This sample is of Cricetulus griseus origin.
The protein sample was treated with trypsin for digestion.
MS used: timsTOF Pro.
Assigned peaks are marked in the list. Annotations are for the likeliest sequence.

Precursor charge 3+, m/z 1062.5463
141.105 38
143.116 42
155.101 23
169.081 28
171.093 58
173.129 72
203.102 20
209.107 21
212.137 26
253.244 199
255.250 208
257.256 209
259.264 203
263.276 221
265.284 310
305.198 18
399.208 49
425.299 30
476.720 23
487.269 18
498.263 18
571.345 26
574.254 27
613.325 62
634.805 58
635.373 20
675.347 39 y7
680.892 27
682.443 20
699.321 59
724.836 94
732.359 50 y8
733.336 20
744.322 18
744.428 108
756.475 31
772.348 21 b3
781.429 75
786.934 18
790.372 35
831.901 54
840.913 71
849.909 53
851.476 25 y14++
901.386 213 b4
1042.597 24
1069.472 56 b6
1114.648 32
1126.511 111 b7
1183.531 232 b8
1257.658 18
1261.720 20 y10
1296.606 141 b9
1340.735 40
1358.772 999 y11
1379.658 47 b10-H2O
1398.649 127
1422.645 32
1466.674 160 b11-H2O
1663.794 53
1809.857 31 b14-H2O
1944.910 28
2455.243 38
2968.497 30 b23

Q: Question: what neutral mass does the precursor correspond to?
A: The value is 3184.617 Da, the product of (m/z − 1.00728) and 3.

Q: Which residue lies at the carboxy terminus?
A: It is alanine (A).

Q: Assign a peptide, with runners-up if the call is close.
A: [+304.2071]-FC[+57.0215]C[+57.0215]EPAGGLTSLTEPPK[+304.2071]GPGFGVQA
Confidence: almost certain
Lower-ranked matches: none found

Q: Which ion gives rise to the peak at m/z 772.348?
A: Ion b3 is the peak at m/z 772.348: the first 3 residues (FCC), charge 1+.

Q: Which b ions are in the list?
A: b3, b4, b6, b7, b8, b9 and b23.

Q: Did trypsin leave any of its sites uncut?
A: Missed sites: 1, after K17.